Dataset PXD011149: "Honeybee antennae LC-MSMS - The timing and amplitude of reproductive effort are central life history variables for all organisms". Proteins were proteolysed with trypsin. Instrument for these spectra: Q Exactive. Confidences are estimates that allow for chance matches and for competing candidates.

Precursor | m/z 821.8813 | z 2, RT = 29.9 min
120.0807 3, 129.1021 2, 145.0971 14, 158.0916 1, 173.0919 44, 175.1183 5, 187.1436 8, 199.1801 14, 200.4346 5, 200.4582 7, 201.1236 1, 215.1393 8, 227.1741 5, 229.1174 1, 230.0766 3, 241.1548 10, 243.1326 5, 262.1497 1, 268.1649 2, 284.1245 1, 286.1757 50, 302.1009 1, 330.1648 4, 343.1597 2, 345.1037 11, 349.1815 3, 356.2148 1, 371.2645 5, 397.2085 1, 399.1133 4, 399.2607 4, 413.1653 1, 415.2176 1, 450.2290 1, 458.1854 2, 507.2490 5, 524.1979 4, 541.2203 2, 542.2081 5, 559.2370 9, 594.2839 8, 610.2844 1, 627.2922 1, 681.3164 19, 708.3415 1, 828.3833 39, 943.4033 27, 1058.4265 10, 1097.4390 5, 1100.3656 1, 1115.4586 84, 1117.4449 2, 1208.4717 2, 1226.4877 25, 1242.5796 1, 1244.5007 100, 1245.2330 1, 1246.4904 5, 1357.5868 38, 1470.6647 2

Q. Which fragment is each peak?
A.
mz,ion
175.1183,y1
262.1497,y2
349.1815,y3
450.2290,y4
507.2490,y5
594.2839,y6
681.3164,y7
828.3833,y8
943.4033,y9
1058.4265,y10
1115.4586,y11
1244.5007,y12
1357.5868,y13
1470.6647,y14
173.0919,b2
286.1757,b3
399.2607,b4
158.0916,y1-NH3
1097.4390,y11-H2O
1226.4877,y12-H2O
268.1649,b3-H2O
145.0971,a2
371.2645,a4
199.1801,internal LI-CO
215.1393,internal IE-CO
227.1741,internal LI
243.1326,internal IE
356.2148,internal LIE
120.0807,imm(F)

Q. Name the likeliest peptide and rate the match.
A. TALIEGDDFSSGTSSR
Match probability: 0.99

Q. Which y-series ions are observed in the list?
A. y1, y2, y3, y4, y5, y6, y7, y8, y9, y10, y11, y12, y13 and y14.